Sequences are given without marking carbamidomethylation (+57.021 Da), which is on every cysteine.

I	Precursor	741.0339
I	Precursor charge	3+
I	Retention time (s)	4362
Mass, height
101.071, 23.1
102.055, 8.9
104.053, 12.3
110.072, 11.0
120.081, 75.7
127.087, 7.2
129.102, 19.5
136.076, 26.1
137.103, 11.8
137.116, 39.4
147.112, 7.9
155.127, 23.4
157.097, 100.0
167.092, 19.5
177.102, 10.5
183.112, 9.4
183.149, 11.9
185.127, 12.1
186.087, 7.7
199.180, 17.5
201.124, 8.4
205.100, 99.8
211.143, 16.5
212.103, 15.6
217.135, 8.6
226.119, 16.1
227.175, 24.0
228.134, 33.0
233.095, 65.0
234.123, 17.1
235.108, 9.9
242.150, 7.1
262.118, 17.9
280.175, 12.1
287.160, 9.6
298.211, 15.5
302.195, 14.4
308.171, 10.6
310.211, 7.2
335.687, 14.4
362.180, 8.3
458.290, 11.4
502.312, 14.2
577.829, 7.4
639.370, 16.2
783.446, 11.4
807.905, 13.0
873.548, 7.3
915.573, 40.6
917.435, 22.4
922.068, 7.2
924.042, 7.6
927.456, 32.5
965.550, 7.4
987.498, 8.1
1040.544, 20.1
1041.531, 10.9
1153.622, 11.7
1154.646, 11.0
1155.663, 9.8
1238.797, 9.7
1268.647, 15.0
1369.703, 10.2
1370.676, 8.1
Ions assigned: 155.13 y1 +K(+8) | 302.20 y2 +F | 502.31 y4 +SL | 639.37 y5 +H | 927.46 y7 +CQ | 1040.54 y8 +L | 1153.62 y9 +L | 1268.65 y10 +D | 1369.70 y11 +T | 807.91 y14++ +SSA | 233.10 b2 +TM | 137.12 y1-H2O | 205.10 a2 | 101.07 immonium Q | 104.05 immonium M | 110.07 immonium H | 120.08 immonium F
Leading candidate: TMLNFSSATDLLCQHSLFK(+8)
Match confidence: high
Other contenders: n/a
Modified residues: a heavy SILAC label on K19; Chemical formula: C91[13C]6H153N23[15N]2O30S2; Calculated monoisotopic mass: 2220.0799 Da; Precursor mass error: +0.0 ppm; Intensity explained: 41%; Bonds covered: 11 of 18; Species: Homo sapiens

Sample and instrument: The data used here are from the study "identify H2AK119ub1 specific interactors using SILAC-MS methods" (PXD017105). Taxonomy: Homo sapiens. Experimental condition: strain: HEK293T; material: nuclear extract pull-down; extract: mononucleosome pull-down, in-gel digest; bait: H2AK119ub1 mononucleosome and unmodified H2A mononucleosome mixed. Digestion of the proteins employed trypsin. Mass spectrometer: Q Exactive. Fragmentation method: HCD.